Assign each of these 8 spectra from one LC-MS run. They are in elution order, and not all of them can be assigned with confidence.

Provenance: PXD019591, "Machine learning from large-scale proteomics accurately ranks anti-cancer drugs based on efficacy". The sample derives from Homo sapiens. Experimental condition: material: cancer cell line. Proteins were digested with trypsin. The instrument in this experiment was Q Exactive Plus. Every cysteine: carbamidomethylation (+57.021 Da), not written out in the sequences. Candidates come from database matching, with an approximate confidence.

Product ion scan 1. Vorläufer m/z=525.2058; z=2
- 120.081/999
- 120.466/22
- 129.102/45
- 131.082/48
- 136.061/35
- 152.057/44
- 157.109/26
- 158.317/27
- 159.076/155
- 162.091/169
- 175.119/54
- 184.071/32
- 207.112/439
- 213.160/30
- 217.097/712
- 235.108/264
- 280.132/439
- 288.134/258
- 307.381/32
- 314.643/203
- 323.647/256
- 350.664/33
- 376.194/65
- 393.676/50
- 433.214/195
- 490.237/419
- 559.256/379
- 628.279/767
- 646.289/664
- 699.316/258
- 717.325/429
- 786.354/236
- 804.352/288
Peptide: FSASS(+79.97)GGGGSR - secure, 98%
Modified residues: phosphorylation on S5 | Matched intensity: 75% | Measured neutral mass: 1048.397 Da
Peaks accounted for:
y1 +R: 175.119
y4 +GGS: 376.194
y5 +G: 433.214
y6 +G: 490.237
b2 +FS: 235.108
y1-H2O: 157.109
y7-H3PO4: 559.256
y7-H3PO4 2+: 280.132
y8-H3PO4: 646.289
y8-H3PO4 2+: 323.647
y9-H3PO4: 717.325
y10-H3PO4: 804.352
b2-H2O: 217.097
b3-H2O: 288.134
a2: 207.112
int. SA-CO: 131.082
int. SA: 159.076
imm F: 120.081

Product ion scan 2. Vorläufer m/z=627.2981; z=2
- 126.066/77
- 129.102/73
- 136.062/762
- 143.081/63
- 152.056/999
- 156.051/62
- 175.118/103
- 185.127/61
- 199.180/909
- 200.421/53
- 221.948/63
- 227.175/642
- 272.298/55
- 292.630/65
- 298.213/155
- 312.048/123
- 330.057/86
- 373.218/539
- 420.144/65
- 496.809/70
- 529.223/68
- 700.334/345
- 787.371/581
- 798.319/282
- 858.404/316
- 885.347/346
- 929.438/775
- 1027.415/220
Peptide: LLAASGSNS(+79.97)PTR - probable, 85% / LLAASGS(+79.97)NSPTR - outside chance, 15%
These differ only in where the modification sits.
Modified residues: phosphorylation on S9 | Matched intensity: 67% | Measured neutral mass: 1252.582 Da
Peaks accounted for (first sequence):
y1 +R: 175.118
y3 +PT: 373.218
y7: 798.319
y8 +S: 885.347
y10 +AA: 1027.415
b2 +LL: 227.175
b3 +A: 298.213
y7-H3PO4: 700.334
y8-H3PO4: 787.371
y9-H3PO4: 858.404
y10-H3PO4: 929.438
a2: 199.180
int. AA: 143.081
int. LA: 185.127

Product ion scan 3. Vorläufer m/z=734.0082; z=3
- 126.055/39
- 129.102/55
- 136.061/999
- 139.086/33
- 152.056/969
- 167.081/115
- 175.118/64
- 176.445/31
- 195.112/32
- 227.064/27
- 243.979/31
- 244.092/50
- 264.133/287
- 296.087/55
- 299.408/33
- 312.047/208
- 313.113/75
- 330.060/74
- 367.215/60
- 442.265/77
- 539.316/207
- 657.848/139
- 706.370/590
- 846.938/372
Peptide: DQS(+79.97)PPPSPPPSYHPPPPPTK - probable, 90%
Modified residues: phosphorylation on S3 | Matched intensity: 36% | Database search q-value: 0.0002 | Measured neutral mass: 2199.003 Da
Peaks accounted for:
y4: 442.265
y5 +P: 539.316
y7 2+ +PP: 367.215
y12 2+: 657.848
y13 2+ +P: 706.370
y16 2+ +PPS: 846.938
b2 +DQ: 244.092
y1-H2O: 129.102
b2-NH3: 227.064
b3-H3PO4: 313.113

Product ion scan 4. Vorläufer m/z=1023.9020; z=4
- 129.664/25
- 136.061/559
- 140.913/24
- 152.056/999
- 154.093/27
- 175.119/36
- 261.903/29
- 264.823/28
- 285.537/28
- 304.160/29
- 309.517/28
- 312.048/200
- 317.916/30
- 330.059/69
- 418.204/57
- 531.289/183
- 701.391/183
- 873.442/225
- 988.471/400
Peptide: CDNCPYNHNPDQADTDNNGEGDACAADIDGDGILNER - uncertain, 60%
Measured neutral mass: 4091.579 Da
Peaks accounted for:
y1 +R: 175.119
y2 +E: 304.160
y3 +N: 418.204
y4 +L: 531.289
y6 +GI: 701.391
y8 +GD: 873.442
y9 +D: 988.471

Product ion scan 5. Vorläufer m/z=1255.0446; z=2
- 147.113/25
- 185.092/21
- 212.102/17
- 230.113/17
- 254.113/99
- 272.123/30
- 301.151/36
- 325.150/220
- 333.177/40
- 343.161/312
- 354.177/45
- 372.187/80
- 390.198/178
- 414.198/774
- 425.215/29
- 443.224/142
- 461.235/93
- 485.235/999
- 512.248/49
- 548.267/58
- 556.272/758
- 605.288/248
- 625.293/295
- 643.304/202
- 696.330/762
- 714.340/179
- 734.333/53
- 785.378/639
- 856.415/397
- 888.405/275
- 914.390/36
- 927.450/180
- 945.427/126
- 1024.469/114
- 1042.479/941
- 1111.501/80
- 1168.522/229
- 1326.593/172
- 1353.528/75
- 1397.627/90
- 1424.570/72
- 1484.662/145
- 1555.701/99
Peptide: (+42.01)-AASAAAASAAAASAASGS(+79.97)PGPGEGSAGGEK - secure, 98%
Modified residues: acetylation on the N-terminus and phosphorylation on S18 | Matched intensity: 98% | Measured neutral mass: 2508.075 Da
Peaks accounted for:
y1 +K: 147.113
y3 +GE: 333.177
y4 +G: 390.198
y5 +A: 461.235
y6 +S: 548.267
y7 +G: 605.288
y8 +E: 734.333
y10 +PG: 888.405
y11 +G: 945.427
y12 +P: 1042.479
y15 +SGS(+79.97): 1353.528
y16 +A: 1424.570
b2 +(+42.01)-AA: 185.092
b3 +S: 272.123
b4 +A: 343.161
b5 +A: 414.198
b6 +A: 485.235
b7 +A: 556.272
b8 +S: 643.304
b9 +A: 714.340
b10 +A: 785.378
b11 +A: 856.415
b12 +A: 927.450
y4-H2O: 372.187
y5-H2O: 443.224
y12-H2O: 1024.469
y13-H3PO4: 1111.501
y14-H3PO4: 1168.522
y16-H3PO4: 1326.593
y17-H3PO4: 1397.627
y18-H3PO4: 1484.662
y19-H3PO4: 1555.701
b3-H2O: 254.113
b4-H2O: 325.150
b8-H2O: 625.293
b9-H2O: 696.330
int. GPG: 212.102
int. ASA: 230.113
int. ASAA: 301.151

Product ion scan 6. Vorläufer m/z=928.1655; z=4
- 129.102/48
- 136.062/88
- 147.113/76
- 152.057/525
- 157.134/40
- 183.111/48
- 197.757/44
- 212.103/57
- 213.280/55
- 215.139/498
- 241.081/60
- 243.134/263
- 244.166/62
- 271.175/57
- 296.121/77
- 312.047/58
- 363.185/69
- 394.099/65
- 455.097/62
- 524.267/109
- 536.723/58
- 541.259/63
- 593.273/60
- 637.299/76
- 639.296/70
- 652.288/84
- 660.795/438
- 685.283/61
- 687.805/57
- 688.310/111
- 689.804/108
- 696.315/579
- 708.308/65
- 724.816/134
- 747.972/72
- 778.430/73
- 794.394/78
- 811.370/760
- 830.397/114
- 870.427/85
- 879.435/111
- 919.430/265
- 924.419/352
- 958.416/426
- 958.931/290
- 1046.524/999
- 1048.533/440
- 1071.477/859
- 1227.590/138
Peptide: IEEDNLTYQHLLPES(+79.97)PEPSASHALSDYETSEK - favoured, 75% / IEEDNLTY(+79.97)QHLLPESPEPSASHALSDYETSEK - outside chance, 15%
These differ only in where the modification sits.
Measured neutral mass: 3708.633 Da
Peaks accounted for (first sequence):
y1 +K: 147.113
y3 +SE: 363.185
y5 +ET: 593.273
y8 +SDY: 958.416
y9 +L: 1071.477
y15 2+: 811.370
y15 3+: 541.259
y17 2+ +PE: 924.419
b2 +IE: 243.134
y1-H2O: 129.102
y18-H3PO4 2+: 958.931
b6-H2O: 696.315
a2: 215.139
int. PES(+79.97): 394.099

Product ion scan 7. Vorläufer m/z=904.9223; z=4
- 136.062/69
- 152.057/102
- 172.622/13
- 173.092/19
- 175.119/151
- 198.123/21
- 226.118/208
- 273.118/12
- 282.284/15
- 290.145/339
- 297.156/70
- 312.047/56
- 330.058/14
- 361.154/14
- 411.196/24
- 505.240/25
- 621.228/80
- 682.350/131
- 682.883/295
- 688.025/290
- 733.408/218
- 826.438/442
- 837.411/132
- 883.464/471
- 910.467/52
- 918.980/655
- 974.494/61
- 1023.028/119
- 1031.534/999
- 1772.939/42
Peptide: TAST(+79.97)PT(+79.97)PPQTGGGLEPQANGETPQVAVIVRPDDR - outside chance, 35% / TAS(+79.97)T(+79.97)PTPPQTGGGLEPQANGETPQVAVIVRPDDR - outside chance, 20% / TAS(+79.97)TPT(+79.97)PPQTGGGLEPQANGETPQVAVIVRPDDR - outside chance, 20% / TAST(+79.97)PTPPQT(+79.97)GGGLEPQANGETPQVAVIVRPDDR - outside chance, 5%
These differ only in where the modification sits.
Measured neutral mass: 3615.660 Da
Peaks accounted for (first sequence):
y1 +R: 175.119
y2 +D: 290.145
y12 2+: 682.883
y13 2+ +T: 733.408
y15 2+ +GE: 826.438
y16 2+ +N: 883.464
y17 2+ +A: 918.980
y19 2+ +PQ: 1031.534
y19 3+: 688.025
b2 +TA: 173.092
y2-NH3: 273.118
y17-NH3 2+: 910.467
y18-NH3 2+: 974.494
y19-NH3 2+: 1023.028
b6-H3PO4: 621.228
int. PQ-CO: 198.123
int. PQ: 226.118
int. PQA: 297.156
int. PQAN: 411.196

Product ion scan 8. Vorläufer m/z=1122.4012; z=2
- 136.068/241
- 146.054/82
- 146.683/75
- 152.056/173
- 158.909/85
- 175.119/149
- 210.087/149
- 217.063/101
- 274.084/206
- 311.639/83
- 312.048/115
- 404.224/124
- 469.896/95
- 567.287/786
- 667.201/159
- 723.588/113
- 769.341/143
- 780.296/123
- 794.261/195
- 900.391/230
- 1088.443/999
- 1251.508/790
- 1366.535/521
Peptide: S(+79.97)M(+15.99)GYDDLDYGMMSDYGTAR - secure, 99%
Modified residues: phosphorylation on S1 and oxidation on M2 | Matched intensity: 73% | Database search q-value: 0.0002 | Measured neutral mass: 2242.788 Da
Peaks accounted for:
y1 +R: 175.119
y4 +GTA: 404.224
y5 +Y: 567.287
y7 +SD: 769.341
y8 +M: 900.391
y10 +GM: 1088.443
y11 +Y: 1251.508
y12 +D: 1366.535
b2-H3PO4: 217.063
b3-H3PO4: 274.084
b6-H3PO4: 667.201